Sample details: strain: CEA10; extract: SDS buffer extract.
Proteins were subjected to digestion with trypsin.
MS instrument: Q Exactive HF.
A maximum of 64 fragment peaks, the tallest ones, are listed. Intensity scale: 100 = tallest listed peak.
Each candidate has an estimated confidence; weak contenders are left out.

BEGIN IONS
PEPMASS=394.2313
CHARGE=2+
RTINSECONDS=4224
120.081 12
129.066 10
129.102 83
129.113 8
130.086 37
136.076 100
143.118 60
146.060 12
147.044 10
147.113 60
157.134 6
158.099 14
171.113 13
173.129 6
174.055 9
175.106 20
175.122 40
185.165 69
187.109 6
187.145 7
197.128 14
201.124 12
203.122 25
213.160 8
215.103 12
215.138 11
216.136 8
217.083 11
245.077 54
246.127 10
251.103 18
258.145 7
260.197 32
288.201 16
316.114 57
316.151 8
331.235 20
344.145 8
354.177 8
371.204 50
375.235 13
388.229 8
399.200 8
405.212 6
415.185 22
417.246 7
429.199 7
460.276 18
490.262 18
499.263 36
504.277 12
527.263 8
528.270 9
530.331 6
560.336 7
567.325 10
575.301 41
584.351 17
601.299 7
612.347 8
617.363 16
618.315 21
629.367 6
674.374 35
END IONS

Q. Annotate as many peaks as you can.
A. 147.11 (y1 +K); 260.20 (y2 +L); 331.24 (y3 +A); 460.28 (y4 +E); 575.30 (y5 +D); 674.37 (y6 +V); 213.16 (b2 +IV); 528.27 (b5 +DEA); 129.10 (y1-H2O); 130.09 (y1-NH3); 185.17 (a2); 316.11 (int. DEA); 344.15 (int. VDE); 415.19 (int. VDEA); 429.20 (int. DEAL)

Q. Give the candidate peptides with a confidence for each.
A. IVDEALK
Certainty: 99%

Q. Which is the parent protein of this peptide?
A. Acetyl-coenzyme A synthetase (KXV57_006713, A0A9P8NRX9), residues 221 to 227.

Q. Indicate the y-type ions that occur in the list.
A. y1, y2, y3, y4, y5 and y6.

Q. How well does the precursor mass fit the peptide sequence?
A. Expected m/z 394.2316; deviation -0.9 ppm.